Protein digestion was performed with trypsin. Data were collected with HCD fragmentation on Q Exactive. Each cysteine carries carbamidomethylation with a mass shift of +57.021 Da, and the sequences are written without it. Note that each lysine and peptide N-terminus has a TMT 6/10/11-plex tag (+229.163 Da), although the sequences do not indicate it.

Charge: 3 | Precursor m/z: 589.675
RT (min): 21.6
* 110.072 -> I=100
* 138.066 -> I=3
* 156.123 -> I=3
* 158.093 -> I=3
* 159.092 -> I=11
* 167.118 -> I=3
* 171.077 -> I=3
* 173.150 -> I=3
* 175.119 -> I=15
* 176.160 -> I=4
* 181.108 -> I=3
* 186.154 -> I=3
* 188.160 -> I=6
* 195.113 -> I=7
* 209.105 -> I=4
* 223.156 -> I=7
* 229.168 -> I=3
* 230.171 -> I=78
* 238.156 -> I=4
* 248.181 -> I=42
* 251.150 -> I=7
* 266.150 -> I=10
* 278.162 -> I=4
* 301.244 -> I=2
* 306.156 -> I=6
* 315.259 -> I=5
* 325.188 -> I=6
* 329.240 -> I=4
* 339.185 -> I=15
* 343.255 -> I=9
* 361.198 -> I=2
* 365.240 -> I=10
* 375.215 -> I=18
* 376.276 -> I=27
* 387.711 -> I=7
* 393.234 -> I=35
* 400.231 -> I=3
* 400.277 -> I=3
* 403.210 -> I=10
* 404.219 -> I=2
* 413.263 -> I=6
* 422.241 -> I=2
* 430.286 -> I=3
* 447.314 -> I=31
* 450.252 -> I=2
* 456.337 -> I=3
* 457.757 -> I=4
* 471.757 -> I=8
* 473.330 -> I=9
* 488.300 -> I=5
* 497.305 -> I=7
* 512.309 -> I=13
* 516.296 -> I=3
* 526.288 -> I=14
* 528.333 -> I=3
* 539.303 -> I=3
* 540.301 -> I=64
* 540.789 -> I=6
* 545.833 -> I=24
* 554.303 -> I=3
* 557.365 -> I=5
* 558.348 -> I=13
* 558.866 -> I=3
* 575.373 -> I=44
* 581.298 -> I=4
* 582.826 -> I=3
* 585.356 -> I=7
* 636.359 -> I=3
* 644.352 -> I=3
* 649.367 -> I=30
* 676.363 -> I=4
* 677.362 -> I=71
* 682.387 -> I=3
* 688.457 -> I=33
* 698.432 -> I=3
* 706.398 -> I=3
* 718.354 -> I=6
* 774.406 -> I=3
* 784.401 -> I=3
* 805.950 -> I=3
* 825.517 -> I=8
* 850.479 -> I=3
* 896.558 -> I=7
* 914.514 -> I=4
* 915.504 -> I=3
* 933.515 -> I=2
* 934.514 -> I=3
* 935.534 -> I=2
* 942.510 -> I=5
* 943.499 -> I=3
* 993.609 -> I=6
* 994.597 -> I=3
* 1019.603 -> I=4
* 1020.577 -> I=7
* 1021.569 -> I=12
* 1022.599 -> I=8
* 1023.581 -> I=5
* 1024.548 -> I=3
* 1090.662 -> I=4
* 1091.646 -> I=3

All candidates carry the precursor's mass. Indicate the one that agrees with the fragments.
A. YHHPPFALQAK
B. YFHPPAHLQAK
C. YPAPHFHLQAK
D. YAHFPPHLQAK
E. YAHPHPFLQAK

Answer B: YFHPPAHLQAK. Ion types: b and y; matched: 5 for A, 19 for B, 9 for C, 10 for D and 5 for E.

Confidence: near certain, 99%
Fragment ions: 376.276 y1 | 447.314 y2 | 575.373 y3 | 688.457 y4 | 825.517 y5 | 413.263 y5^2 | 896.558 y6 | 993.609 y7 | 497.305 y7^2 | 1090.662 y8 | 545.833 y8^2 | 393.234 b1 | 540.301 b2 | 677.362 b3 | 339.185 b3^2 | 774.406 b4 | 387.711 b4^2 | 942.510 b6 | 471.757 b6^2 | 430.286 y2-NH3 | 557.365 y3-H2O | 558.348 y3-NH3 | 365.240 a1 | 512.309 a2 | 649.367 a3 | 914.514 a6 | 167.118 int PP-CO | 181.108 int AH-CO | 195.113 int PP | 209.105 int AH | 223.156 int HL-CO | 251.150 int HL | 266.150 int PPA | 306.156 int PAH | 403.210 int HPPA | 516.296 int PPAHL | 644.352 int PPAHLQ | 110.072 Imm-H | 230.171 intact tag